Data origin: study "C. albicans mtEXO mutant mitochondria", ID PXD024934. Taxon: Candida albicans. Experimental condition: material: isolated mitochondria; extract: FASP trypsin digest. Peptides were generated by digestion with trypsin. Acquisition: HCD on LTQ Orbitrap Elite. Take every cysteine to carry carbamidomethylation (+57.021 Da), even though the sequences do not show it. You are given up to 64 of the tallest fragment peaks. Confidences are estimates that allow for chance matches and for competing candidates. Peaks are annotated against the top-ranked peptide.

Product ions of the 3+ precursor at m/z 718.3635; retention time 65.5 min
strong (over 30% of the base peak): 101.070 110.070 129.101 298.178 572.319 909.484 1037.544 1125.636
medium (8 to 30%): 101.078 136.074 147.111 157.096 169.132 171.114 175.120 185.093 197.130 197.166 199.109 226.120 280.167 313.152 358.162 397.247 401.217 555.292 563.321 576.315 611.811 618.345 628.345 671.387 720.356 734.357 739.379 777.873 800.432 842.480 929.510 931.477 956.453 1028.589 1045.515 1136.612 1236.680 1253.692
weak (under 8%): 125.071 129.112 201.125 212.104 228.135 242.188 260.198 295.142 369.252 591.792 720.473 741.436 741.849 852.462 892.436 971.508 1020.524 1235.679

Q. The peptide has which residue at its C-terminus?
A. R = arginine.

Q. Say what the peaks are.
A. 175.120 -> y1 +R; 572.319 -> y5; 671.387 -> y6 +V; 800.432 -> y7 +E; 931.477 -> y8 +M; 1045.515 -> y9 +N; 591.792 -> y10++ +H; 734.357 -> y13++ +PST; 777.873 -> y14++ +S; 956.453 -> y17++ +EDL; 242.188 -> b2 +KL; 971.508 -> b9; 611.811 -> b11++ +HN; 741.849 -> b13++ +ME; 555.292 -> y5-NH3; 280.167 -> int. LSP-H2O; 298.178 -> int. LSP; 358.162 -> int. LED; 110.070 -> imm H

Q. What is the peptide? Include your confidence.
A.
- KLEDLSPSTHNMEVPNVSR	confident, 99%

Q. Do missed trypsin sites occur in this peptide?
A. Missed cleavage count: 1; located after K1.

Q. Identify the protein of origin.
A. Eukaryotic translation initiation factor 5A (ANB1, O94083), residues 69 to 87.